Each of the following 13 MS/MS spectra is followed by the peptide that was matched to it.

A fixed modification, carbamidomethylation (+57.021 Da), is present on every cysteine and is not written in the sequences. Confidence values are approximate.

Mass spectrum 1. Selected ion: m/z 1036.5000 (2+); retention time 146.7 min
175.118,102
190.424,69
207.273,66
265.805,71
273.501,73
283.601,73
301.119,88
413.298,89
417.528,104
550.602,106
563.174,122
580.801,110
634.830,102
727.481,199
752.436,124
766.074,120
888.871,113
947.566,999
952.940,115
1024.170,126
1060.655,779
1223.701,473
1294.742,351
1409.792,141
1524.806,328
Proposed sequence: VDSDMN(+0.98)DAYLGYAAAIILR [good]
Marked peaks: 175.12 is y1; 727.48 is y7; 947.57 is y9; 1060.66 is y10; 1223.70 is y11; 1294.74 is y12; 1409.79 is y13; 1524.81 is y14

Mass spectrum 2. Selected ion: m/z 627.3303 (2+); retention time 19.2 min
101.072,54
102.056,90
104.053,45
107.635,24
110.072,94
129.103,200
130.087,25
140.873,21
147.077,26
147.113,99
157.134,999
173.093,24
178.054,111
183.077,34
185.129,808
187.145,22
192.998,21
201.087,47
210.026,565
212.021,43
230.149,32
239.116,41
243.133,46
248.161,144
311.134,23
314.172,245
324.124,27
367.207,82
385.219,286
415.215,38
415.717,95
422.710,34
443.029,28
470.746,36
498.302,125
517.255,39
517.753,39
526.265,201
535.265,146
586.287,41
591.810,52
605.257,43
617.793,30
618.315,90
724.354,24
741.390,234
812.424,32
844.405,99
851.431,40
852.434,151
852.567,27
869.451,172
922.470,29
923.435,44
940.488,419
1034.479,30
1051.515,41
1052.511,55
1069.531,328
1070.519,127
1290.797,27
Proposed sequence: ALEAQNEIHTK [firm]
Marked peaks: 147.11 is y1; 248.16 is y2; 385.22 is y3; 498.30 is y4; 741.39 is y6; 940.49 is y8; 470.75 is y8++; 1069.53 is y9; 535.27 is y9++; 591.81 is y10++; 185.13 is b2; 314.17 is b3; 129.10 is y1-H2O; 130.09 is y1-NH3; 230.15 is y2-H2O; 367.21 is y3-H2O; 922.47 is y8-H2O; 1051.52 is y9-H2O; 1052.51 is y9-NH3; 526.27 is y9-H2O++; 851.43 is b8-H2O; 157.13 is a2; 173.09 is EA-CO internal; 183.08 is EA-H2O internal; 201.09 is EA internal; 239.12 is HT internal; 243.13 is LE internal; 101.07 is Q immonium; 102.06 is E immonium; 110.07 is H immonium

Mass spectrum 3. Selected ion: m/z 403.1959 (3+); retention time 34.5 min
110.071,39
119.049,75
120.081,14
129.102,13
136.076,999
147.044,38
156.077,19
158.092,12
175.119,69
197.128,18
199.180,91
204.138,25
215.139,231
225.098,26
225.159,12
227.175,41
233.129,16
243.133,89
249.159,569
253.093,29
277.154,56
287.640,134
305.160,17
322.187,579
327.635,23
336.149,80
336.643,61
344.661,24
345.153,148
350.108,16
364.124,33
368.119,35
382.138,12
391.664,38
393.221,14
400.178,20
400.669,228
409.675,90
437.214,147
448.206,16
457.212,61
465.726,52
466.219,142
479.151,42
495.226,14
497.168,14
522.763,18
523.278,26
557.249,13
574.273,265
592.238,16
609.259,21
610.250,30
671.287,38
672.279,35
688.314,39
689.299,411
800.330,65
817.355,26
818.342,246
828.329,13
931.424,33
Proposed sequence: YILEN(+0.98)HDFR [firm]
Marked peaks: 175.12 is y1; 322.19 is y2; 437.21 is y3; 574.27 is y4; 287.64 is y4++; 689.30 is y5; 345.15 is y5++; 818.34 is y6; 409.68 is y6++; 931.42 is y7; 466.22 is y7++; 522.76 is y8++; 277.15 is b2; 158.09 is y1-NH3; 305.16 is y2-NH3; 557.25 is y4-NH3; 671.29 is y5-H2O; 672.28 is y5-NH3; 336.15 is y5-H2O++; 336.64 is y5-NH3++; 800.33 is y6-H2O; 400.67 is y6-H2O++; 457.21 is y7-H2O++; 249.16 is a2; 199.18 is IL-CO internal; 215.14 is LE-CO internal; 225.10 is N(+0.98)H-CO internal; 227.18 is IL internal; 243.13 is LE internal; 253.09 is N(+0.98)H internal; 364.12 is EN(+0.98)H-H2O internal; 368.12 is N(+0.98)HD internal; 382.14 is EN(+0.98)H internal; 110.07 is H immonium; 120.08 is F immonium; 136.08 is Y immonium

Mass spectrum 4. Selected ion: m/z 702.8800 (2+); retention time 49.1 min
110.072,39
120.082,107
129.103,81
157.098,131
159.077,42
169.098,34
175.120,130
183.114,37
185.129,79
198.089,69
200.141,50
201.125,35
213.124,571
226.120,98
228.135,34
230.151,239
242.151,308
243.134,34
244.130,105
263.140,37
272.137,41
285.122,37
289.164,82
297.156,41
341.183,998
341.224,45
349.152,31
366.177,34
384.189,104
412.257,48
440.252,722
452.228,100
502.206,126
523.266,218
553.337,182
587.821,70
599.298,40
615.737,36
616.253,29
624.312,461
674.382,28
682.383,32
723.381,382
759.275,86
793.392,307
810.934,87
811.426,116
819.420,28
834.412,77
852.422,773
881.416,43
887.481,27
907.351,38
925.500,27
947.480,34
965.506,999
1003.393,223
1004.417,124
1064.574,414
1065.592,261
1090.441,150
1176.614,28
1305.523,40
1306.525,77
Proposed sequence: (+42.01)-GLQVIEVTAYNR [firm]
Marked peaks: 175.12 is y1; 289.16 is y2; 452.23 is y3; 523.27 is y4; 624.31 is y5; 723.38 is y6; 852.42 is y7; 965.51 is y8; 1064.57 is y9; 213.12 is b2; 341.18 is b3; 440.25 is b4; 553.34 is b5; 682.38 is b6; 272.14 is y2-NH3; 834.41 is y7-H2O; 587.82 is y10-H2O++; 185.13 is a2; 412.26 is a4; 183.11 is VT-H2O internal; 200.14 is QV-CO internal; 201.13 is VT internal; 228.14 is QV internal; 242.15 is LQ internal; 243.13 is IE internal; 349.15 is AYN internal

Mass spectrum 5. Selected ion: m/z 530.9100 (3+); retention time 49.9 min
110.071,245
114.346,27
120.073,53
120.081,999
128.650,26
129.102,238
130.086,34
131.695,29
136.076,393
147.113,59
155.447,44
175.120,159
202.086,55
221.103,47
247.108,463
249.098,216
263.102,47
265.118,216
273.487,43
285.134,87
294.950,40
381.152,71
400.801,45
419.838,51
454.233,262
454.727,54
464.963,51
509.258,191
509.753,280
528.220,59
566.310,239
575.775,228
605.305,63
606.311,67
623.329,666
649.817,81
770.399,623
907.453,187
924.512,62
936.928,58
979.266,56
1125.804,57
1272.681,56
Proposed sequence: EYFDQHFGPFFR at M+1 [good]
Marked peaks: 175.12 is y1; 566.31 is y4; 623.33 is y5; 770.40 is y6; 907.45 is y7; 454.23 is y7++; 575.78 is y9++; 606.31 is y5-NH3; 509.75 is y8-NH3++; 265.12 is a2; 263.10 is FD internal; 285.13 is HF internal; 381.15 is DQH internal; 528.22 is FDQH internal; 110.07 is H immonium; 120.08 is F immonium; 136.08 is Y immonium

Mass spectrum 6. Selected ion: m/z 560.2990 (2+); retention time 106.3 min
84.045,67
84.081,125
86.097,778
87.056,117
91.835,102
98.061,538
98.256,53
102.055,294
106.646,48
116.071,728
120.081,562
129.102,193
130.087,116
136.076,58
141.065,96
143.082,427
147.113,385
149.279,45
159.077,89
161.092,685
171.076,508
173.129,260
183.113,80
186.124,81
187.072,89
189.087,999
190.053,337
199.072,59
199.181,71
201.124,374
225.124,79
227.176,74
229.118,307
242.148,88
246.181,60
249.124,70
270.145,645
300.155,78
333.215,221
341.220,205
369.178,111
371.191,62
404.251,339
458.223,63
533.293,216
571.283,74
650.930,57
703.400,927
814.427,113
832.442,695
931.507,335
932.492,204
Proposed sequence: STVEGIQ(+0.98)ASVK [firm]
Marked peaks: 147.11 is y1; 246.18 is y2; 333.22 is y3; 404.25 is y4; 533.29 is y5; 703.40 is y7; 832.44 is y8; 931.51 is y9; 189.09 is b2; 129.10 is y1-H2O; 130.09 is y1-NH3; 814.43 is y8-H2O; 171.08 is b2-H2O; 270.15 is b3-H2O; 161.09 is a2; 141.07 is AS-H2O internal; 159.08 is AS internal; 173.13 is TV-CO internal; 183.11 is TV-H2O internal; 187.07 is EG internal; 201.12 is TV internal; 229.12 is VE internal; 300.16 is EGI internal; 371.19 is GIQ(+0.98)A internal; 84.05 is E-H2O immonium; 84.08 is K-NH3 immonium; 86.10 is L/I immonium; 102.06 is E immonium

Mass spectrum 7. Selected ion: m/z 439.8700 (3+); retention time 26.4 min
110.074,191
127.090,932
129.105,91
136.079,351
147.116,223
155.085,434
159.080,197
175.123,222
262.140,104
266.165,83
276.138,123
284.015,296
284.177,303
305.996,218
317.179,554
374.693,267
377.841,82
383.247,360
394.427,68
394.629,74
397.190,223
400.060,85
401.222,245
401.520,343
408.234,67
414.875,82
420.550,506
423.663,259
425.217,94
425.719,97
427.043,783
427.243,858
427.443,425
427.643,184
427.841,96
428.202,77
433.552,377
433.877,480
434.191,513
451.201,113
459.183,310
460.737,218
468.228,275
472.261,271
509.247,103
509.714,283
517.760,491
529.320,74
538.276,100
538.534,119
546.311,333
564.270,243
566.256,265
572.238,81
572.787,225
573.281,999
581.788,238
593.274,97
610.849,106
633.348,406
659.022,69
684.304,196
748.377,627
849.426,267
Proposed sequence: GPQNATDSYVHK at M+1 [good]
Marked peaks: 147.12 is y1; 284.18 is y2; 383.25 is y3; 546.31 is y4; 633.35 is y5; 317.18 is y5++; 748.38 is y6; 374.69 is y6++; 849.43 is y7; 425.22 is y7++; 460.74 is y8++; 517.76 is y9++; 581.79 is y10++; 420.55 is y11+++; 155.09 is b2; 397.19 is b4; 468.23 is b5; 684.30 is b7; 129.11 is y1-H2O; 266.17 is y2-H2O; 509.25 is y9-NH3++; 572.79 is y10-H2O++; 573.28 is y10-NH3++; 451.20 is b5-NH3; 127.09 is a2; 433.55 is precursor-H2O+++; 433.88 is precursor-NH3+++; 110.07 is H immonium; 136.08 is Y immonium; 425.72 is y7++ isotope

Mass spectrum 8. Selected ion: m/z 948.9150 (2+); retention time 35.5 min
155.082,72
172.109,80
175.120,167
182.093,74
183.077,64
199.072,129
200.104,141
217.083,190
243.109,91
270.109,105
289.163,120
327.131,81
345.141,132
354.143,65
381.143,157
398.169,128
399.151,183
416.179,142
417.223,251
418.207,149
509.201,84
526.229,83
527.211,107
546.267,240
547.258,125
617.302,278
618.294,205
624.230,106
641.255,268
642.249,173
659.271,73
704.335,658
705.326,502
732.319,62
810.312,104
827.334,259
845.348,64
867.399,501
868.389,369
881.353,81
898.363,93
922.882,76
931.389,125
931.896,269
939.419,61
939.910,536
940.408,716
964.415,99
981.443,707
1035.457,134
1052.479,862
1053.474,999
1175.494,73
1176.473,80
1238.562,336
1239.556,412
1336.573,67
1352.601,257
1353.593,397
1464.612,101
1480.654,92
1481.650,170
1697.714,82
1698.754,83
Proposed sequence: QASEQN(+0.98)WANYSAEQNR [firm]
Marked peaks: 175.12 is y1; 289.16 is y2; 417.22 is y3; 546.27 is y4; 617.30 is y5; 704.34 is y6; 867.40 is y7; 981.44 is y8; 1052.48 is y9; 1238.56 is y10; 1353.59 is y11; 1481.65 is y12; 1697.71 is y14; 200.10 is b2; 416.18 is b4; 659.27 is b6; 845.35 is b7; 964.42 is y8-NH3; 1035.46 is y9-NH3; 1336.57 is y11-NH3; 1464.61 is y12-NH3; 732.32 is y12-H2O++; 182.09 is b2-H2O; 183.08 is b2-NH3; 270.11 is b3-NH3; 398.17 is b4-H2O; 399.15 is b4-NH3; 526.23 is b5-H2O; 527.21 is b5-NH3; 641.26 is b6-H2O; 827.33 is b7-H2O; 1176.47 is b10-NH3; 172.11 is a2; 939.91 is precursor-H2O++; 940.41 is precursor-NH3++; 199.07 is SE-H2O internal; 217.08 is SE internal; 243.11 is QN internal; 327.13 is SEQ-H2O internal; 345.14 is SEQ internal; 1053.47 is y9 isotope; 1239.56 is y10 isotope

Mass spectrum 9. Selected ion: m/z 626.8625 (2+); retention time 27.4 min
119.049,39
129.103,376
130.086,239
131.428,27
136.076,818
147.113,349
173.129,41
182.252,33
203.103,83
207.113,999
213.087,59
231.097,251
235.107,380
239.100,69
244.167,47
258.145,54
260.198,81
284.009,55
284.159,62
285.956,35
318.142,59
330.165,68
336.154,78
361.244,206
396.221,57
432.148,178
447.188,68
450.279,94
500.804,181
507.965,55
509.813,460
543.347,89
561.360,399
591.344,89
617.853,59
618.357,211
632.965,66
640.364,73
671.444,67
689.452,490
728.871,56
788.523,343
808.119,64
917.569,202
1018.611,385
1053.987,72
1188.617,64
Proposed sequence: AYTEVKTVTIK [firm]
Marked peaks: 147.11 is y1; 260.20 is y2; 361.24 is y3; 561.36 is y5; 689.45 is y6; 788.52 is y7; 917.57 is y8; 1018.61 is y9; 509.81 is y9++; 591.34 is y10++; 235.11 is b2; 336.15 is b3; 129.10 is y1-H2O; 130.09 is y1-NH3; 543.35 is y5-H2O; 671.44 is y6-H2O; 450.28 is y8-H2O++; 500.80 is y9-H2O++; 318.14 is b3-H2O; 447.19 is b4-H2O; 207.11 is a2; 617.85 is precursor-H2O++; 618.36 is precursor-NH3++; 203.10 is TE-CO internal; 213.09 is TE-H2O internal; 231.10 is TE internal; 330.17 is TEV internal; 136.08 is Y immonium

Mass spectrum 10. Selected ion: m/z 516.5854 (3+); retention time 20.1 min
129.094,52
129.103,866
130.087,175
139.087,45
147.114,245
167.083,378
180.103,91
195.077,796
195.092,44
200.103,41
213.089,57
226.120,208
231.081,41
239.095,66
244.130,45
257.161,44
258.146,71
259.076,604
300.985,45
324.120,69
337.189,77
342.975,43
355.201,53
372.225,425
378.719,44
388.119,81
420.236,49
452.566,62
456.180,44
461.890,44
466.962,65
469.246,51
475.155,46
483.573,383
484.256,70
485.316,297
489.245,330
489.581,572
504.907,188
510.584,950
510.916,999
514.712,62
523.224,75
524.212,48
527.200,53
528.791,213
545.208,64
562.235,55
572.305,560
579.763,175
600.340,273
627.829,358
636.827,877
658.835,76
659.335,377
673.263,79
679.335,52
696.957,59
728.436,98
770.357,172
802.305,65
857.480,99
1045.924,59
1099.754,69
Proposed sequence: QM(+15.99)ESAQEKDLPQK [firm]
Marked peaks: 147.11 is y1; 372.23 is y3; 485.32 is y4; 600.34 is y5; 728.44 is y6; 857.48 is y7; 528.79 is y9++; 572.31 is y10++; 636.83 is y11++; 129.10 is y1-H2O; 130.09 is y1-NH3; 257.16 is y2-H2O; 258.15 is y2-NH3; 355.20 is y3-NH3; 420.24 is y7-H2O++; 627.83 is y11-H2O++; 259.08 is b2-NH3; 388.12 is b3-NH3; 475.16 is b4-NH3; 545.21 is b5-H2O; 673.26 is b6-H2O; 802.31 is b7-H2O; 523.22 is b9-H2O++; 579.76 is b10-H2O++; 510.58 is precursor-H2O+++; 510.92 is precursor-NH3+++; 200.10 is AQ internal; 226.12 is PQ internal; 244.13 is KD internal

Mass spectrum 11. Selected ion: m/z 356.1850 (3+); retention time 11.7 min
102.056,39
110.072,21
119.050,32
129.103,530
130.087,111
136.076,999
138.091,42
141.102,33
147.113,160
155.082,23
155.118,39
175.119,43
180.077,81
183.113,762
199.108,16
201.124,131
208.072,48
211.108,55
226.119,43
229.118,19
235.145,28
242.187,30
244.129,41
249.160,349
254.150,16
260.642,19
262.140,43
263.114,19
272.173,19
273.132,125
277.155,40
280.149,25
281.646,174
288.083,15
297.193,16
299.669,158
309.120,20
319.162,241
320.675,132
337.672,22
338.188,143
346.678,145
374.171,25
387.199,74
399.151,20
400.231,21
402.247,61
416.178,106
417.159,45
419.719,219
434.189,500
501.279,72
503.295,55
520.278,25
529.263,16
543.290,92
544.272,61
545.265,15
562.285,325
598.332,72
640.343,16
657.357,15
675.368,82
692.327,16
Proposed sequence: EVYIKN(+0.98)GDK [firm]
Marked peaks: 147.11 is y1; 262.14 is y2; 319.16 is y3; 434.19 is y4; 562.29 is y5; 281.65 is y5++; 675.37 is y6; 338.19 is y6++; 419.72 is y7++; 280.15 is y7+++; 229.12 is b2; 129.10 is y1-H2O; 130.09 is y1-NH3; 244.13 is y2-H2O; 416.18 is y4-H2O; 417.16 is y4-NH3; 544.27 is y5-H2O; 273.13 is y5-NH3++; 657.36 is y6-H2O; 211.11 is b2-H2O; 374.17 is b3-H2O; 102.06 is a1; 201.12 is a2; 242.19 is IK internal; 249.16 is YI-CO internal; 277.16 is YI internal; 288.08 is N(+0.98)GD internal; 520.28 is YIKN(+0.98) internal; 136.08 is Y immonium

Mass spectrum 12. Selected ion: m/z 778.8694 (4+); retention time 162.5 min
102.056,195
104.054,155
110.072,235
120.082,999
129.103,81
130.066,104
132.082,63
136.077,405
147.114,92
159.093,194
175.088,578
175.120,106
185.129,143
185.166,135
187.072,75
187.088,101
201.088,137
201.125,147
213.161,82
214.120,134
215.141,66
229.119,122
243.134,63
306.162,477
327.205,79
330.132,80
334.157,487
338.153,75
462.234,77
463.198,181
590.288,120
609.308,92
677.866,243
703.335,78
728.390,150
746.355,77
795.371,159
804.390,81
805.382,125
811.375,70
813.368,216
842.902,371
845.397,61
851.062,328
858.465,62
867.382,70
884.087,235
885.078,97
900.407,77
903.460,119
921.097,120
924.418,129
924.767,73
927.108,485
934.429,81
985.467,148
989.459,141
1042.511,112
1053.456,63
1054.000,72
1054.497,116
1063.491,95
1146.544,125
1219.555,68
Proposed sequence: FWEVISDEHAIDSAGTYHGDSHLQLER [good]
Marked peaks: 175.12 is y1; 985.47 is y18++; 1054.00 is y19++; 1219.56 is y22++; 813.37 is y22+++; 851.06 is y23+++; 884.09 is y24+++; 927.11 is y25+++; 334.16 is b2; 463.20 is b3; 306.16 is a2; 185.13 is AI internal; 185.17 is VI-CO internal; 201.13 is IS internal; 213.16 is VI internal; 229.12 is EV internal; 243.13 is LE internal; 102.06 is E immonium; 110.07 is H immonium; 120.08 is F immonium; 136.08 is Y immonium; 159.09 is W immonium; 1054.50 is y19++ isotope

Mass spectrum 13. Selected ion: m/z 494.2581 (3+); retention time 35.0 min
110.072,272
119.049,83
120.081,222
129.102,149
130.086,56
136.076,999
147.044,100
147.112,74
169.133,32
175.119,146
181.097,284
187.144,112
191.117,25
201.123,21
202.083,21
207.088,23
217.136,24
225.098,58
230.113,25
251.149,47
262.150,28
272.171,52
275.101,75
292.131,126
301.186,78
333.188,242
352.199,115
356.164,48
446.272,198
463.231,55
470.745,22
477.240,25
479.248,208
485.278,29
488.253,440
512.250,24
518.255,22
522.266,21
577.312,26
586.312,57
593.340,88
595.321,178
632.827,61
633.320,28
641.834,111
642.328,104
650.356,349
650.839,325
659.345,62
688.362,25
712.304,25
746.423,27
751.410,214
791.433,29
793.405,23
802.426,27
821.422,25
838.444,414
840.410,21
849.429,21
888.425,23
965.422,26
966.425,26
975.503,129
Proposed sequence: YQTIHSTGFLASR [firm]
Marked peaks: 175.12 is y1; 262.15 is y2; 333.19 is y3; 446.27 is y4; 593.34 is y5; 650.36 is y6; 751.41 is y7; 838.44 is y8; 975.50 is y9; 488.25 is y9++; 595.32 is y11++; 659.35 is y12++; 292.13 is b2; 888.43 is b8; 518.26 is b9++; 821.42 is y8-NH3; 479.25 is y9-H2O++; 586.31 is y11-H2O++; 650.84 is y12-NH3++; 275.10 is b2-NH3; 207.09 is HS-H2O internal; 225.10 is HS internal; 230.11 is QT internal; 251.15 is IH internal; 352.20 is TIH internal; 110.07 is H immonium; 120.08 is F immonium; 136.08 is Y immonium

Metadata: Sample from Homo sapiens. The peptides result from digestion with trypsin. Which fragmentation method? HCD.